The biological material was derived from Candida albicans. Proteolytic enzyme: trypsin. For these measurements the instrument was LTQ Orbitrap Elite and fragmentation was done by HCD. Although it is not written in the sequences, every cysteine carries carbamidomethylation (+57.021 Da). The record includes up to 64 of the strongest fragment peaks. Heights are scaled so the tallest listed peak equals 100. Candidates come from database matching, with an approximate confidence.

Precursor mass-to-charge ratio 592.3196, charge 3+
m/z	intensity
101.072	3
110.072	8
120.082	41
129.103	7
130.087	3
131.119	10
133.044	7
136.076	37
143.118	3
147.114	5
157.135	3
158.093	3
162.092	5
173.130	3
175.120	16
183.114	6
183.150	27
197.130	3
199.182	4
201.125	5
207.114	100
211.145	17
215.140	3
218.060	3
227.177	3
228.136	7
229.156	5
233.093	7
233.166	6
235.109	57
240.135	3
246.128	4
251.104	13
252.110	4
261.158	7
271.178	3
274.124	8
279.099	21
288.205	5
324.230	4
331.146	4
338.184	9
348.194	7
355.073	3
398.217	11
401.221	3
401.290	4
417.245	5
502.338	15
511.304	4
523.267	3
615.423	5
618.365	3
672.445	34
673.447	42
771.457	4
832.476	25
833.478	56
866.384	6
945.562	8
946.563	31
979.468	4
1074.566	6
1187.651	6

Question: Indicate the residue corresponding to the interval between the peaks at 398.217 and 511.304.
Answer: Here the gap is 113.087, a match for leucine or isoleucine (L/I) with its residue mass of 113.084.

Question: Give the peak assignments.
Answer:
y1 147.114
y2 261.158
y3 398.217
y4 511.304
y6 771.457
y9 1074.566
y10 1187.651
b2 279.099
y1-H2O 129.103
y1-NH3 130.087
a2 251.104
PIL internal 324.230
imm. H 110.072
imm. F 120.082
imm. Y 136.076

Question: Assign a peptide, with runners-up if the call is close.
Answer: YDVPILSTDFLIHNK
Posterior probability: 99%

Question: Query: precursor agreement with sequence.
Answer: Error in ppm: +3.8 (calculated m/z 592.3173).

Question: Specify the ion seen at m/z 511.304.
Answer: m/z 511.304 = y4; the last 4 residues (IHNK), charge 1+.

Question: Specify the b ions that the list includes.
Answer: b2.

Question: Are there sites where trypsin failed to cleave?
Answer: No missed cleavages.